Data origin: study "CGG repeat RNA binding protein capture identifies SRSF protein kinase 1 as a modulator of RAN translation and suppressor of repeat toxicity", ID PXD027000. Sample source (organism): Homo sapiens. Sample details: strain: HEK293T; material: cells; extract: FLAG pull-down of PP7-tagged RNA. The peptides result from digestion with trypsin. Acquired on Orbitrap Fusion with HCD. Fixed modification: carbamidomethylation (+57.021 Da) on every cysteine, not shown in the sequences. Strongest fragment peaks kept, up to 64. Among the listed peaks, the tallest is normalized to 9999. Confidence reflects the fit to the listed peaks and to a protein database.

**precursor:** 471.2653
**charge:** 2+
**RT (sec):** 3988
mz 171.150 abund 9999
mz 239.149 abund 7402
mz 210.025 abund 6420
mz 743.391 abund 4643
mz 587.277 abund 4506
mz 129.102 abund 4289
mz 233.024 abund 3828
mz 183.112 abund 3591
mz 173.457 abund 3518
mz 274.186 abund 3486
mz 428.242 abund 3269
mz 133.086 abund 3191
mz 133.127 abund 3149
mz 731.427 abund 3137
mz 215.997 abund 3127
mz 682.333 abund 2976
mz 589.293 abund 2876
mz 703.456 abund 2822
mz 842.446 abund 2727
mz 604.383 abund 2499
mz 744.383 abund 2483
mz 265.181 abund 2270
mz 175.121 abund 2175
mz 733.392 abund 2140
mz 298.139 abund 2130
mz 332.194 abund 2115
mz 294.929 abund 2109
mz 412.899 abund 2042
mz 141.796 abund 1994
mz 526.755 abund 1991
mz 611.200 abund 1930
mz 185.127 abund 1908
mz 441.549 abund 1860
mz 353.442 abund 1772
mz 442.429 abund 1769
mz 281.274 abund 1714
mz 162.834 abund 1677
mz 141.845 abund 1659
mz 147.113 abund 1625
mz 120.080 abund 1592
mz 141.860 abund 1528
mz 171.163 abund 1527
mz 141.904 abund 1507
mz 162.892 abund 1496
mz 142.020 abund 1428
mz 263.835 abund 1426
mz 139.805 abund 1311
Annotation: 265.18 = y2 | 428.24 = y3 | 743.39 = y6 | 842.45 = y7 | 133.13 = y1-H2O | 171.15 = a2
Ranked matches:
#1 VVDSLYNK[Label:2H(4)] - 65%
#2 something else - 35%
Measured neutral mass: 940.516 Da